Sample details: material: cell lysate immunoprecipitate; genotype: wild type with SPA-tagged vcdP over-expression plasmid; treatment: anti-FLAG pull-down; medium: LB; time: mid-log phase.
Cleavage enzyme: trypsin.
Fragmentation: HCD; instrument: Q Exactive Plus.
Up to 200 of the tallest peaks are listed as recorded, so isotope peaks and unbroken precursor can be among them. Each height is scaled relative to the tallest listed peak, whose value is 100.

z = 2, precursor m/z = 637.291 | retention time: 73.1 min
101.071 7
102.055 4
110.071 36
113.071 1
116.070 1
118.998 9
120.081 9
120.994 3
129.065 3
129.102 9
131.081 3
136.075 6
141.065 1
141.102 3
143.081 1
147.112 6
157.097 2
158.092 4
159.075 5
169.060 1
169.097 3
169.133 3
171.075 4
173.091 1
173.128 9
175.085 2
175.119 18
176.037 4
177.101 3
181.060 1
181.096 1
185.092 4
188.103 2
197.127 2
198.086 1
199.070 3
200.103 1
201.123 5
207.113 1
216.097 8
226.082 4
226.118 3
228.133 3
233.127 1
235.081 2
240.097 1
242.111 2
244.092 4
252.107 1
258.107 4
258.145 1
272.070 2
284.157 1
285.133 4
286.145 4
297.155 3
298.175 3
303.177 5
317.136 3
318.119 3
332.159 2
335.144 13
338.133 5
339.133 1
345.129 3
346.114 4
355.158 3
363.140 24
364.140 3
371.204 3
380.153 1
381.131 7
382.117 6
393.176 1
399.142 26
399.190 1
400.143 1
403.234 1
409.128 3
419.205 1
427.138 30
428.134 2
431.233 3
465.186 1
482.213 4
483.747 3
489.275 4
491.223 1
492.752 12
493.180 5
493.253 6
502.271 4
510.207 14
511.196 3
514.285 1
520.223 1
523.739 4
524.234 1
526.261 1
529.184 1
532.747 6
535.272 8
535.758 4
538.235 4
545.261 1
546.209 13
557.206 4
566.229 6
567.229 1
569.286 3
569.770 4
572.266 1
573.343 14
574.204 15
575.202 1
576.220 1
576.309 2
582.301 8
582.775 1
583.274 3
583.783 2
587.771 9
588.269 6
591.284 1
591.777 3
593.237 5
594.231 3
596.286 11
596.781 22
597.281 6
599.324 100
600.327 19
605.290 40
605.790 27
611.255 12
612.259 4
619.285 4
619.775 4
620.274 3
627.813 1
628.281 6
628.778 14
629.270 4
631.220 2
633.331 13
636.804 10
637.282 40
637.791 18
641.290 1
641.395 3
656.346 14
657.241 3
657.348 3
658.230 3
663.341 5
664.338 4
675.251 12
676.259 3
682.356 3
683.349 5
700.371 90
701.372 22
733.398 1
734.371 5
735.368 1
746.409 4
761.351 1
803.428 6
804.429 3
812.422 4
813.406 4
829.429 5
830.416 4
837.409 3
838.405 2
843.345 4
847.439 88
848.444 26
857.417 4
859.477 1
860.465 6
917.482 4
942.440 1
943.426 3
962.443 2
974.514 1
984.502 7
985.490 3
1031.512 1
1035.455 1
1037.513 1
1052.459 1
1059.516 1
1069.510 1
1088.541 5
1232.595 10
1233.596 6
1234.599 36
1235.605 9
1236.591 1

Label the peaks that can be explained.
175.12 → y1 +R
303.18 → y2 +Q
431.23 → y3 +Q
502.27 → y4 +A
599.32 → y5 +P
700.37 → y6 +T
847.44 → y7 +F
984.50 → y8 +H
492.75 → y8 2+
176.04 → b1 +[Formyl]-M[Oxidation]
427.14 → b3 +NH
574.20 → b4 +F
675.25 → b5 +T
338.13 → b5 2+
843.35 → b7 +PA
158.09 → y1-NH3
582.30 → y5-NH3
682.36 → y6-H2O
683.35 → y6-NH3
829.43 → y7-H2O
830.42 → y7-NH3
483.75 → y8-H2O 2+
226.08 → b2-CH4SO
272.07 → b2-H2O
363.14 → b3-CH4SO
409.13 → b3-H2O
510.21 → b4-CH4SO
611.26 → b5-CH4SO
657.24 → b5-H2O
658.23 → b5-NH3
1035.46 → b9-CH4SO
399.14 → a3
546.21 → a4
605.29 → precursor-CH4SO 2+
628.28 → precursor-H2O 2+
628.78 → precursor-NH3 2+
141.10 → PA-CO internal
169.10 → PA internal
200.10 → AQ internal
252.11 → NH internal
285.13 → HF internal
297.16 → PAQ internal
101.07 → immonium Q
110.07 → immonium H
120.08 → immonium F
364.14 → b3-CH4SO isotope
400.14 → a3 isotope
493.25 → y8 2+ isotope
575.20 → b4 isotope
600.33 → y5 isotope
605.79 → precursor-CH4SO 2+ isotope
612.26 → b5-CH4SO isotope
676.26 → b5 isotope
701.37 → y6 isotope
848.44 → y7 isotope

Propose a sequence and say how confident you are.
[Formyl]-M[Oxidation]NHFTPAQQR
P(correct): 90%

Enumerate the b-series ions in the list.
b1, b3, b4, b5 and b7.

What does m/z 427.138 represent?
Ion: b3. m/z: 427.138. Corresponds to the first 3 residues (MNH), charge 1+.